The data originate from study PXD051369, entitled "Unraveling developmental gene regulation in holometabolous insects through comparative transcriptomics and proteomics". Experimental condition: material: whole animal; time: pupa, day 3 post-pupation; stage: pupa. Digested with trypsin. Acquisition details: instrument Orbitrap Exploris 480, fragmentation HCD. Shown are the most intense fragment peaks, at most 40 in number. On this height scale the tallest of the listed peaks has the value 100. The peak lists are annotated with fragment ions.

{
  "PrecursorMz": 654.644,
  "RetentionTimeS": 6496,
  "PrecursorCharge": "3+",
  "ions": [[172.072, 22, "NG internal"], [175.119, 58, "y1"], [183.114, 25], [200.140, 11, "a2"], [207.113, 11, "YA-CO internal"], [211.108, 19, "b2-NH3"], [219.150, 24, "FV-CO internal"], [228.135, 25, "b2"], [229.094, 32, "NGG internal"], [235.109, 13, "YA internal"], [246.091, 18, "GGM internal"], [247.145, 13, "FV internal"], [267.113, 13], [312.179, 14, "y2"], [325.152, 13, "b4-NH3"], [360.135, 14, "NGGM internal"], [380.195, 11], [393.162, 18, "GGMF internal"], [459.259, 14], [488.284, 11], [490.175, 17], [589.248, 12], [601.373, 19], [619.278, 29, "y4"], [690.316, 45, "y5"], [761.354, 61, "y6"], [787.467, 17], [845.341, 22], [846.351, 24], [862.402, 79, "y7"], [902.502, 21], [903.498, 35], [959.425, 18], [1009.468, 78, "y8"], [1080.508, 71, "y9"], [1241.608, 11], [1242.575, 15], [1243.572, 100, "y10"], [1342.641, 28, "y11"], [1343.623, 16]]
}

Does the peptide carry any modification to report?
Yes, namely carbamidomethylation on C14.

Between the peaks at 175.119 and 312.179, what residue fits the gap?
Spacing 137.060 -> histidine (H), residue mass 137.059.

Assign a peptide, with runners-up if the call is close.
INGGMFVYAFTAAC(+57.02)FHR - 0.99
Likely co-fragmented peptide: GHYTEGAELVDSVLDVVR [z=3] - y4 488.28, y5 601.37, y7 787.47, b8 845.34, y8 902.50